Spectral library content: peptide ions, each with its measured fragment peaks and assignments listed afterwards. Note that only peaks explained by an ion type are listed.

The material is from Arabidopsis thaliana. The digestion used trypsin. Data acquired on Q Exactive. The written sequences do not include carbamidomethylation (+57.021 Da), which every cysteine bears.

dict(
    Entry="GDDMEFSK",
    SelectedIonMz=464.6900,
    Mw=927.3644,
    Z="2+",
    peak_list=[
    (84.045,40,"imm(E-H2O)"),
    (84.081,75,"imm(K-NH3)"),
    (88.040,15,"imm(D)"),
    (102.055,15,"imm(E)"),
    (104.053,12,"imm(M)"),
    (120.081,33,"imm(F)"),
    (129.102,100,"y1-H2O"),
    (130.086,13,"y1-NH3"),
    (145.061,24,"a2"),
    (147.113,32,"y1"),
    (173.056,26,"b2"),
    (234.144,25,"y2"),
    (288.084,16,"b3"),
    (381.212,20,"y3"),
    (492.239,13,"y4-H2O"),
    (641.299,16,"y5"),
    (756.323,12,"y6")
]
)
Certainty: 99%

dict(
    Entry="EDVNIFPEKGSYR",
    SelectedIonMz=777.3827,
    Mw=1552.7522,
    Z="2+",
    peak_list=[
    (175.119,15,"y1"),
    (245.076,25,"b2"),
    (458.189,16,"b4"),
    (610.328,24,"y5"),
    (836.421,100,"y7"),
    (983.498,62,"y8")
]
)
Certainty: 99%

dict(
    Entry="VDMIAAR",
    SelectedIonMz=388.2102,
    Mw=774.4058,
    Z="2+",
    peak_list=[
    (72.081,100,"imm(V)"),
    (86.097,26,"imm(L/I)"),
    (104.053,33,"imm(M)"),
    (158.093,3,"y1-NH3"),
    (175.118,22,"y1"),
    (187.107,16,"a2"),
    (215.102,20,"b2"),
    (217.137,7,"int MI-CO"),
    (229.129,4,"y2-NH3"),
    (245.131,5,"int MI"),
    (246.156,5,"y2"),
    (300.167,5,"y3-NH3"),
    (317.192,28,"y3"),
    (346.142,3,"b3"),
    (430.276,25,"y4"),
    (561.316,34,"y5"),
    (676.341,23,"y6")
]
)
Certainty: 99%

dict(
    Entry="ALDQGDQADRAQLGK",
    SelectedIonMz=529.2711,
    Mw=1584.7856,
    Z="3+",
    peak_list=[
    (129.103,77,"y1-H2O"),
    (130.087,16,"y1-NH3"),
    (147.113,37,"y1"),
    (157.134,100,"a2"),
    (185.129,26,"b2"),
    (187.108,15,"y2-NH3"),
    (204.135,25,"y2"),
    (300.156,11,"b3"),
    (579.800,19,"y11^2"),
    (634.820,13,"y12-H2O^2"),
    (635.313,27,"y12-NH3^2"),
    (643.830,21,"y12^2"),
    (692.837,20,"y13-NH3^2"),
    (701.340,60,"y13^2"),
    (757.878,12,"y14^2"),
    (858.487,13,"y8")
]
)
Certainty: 99%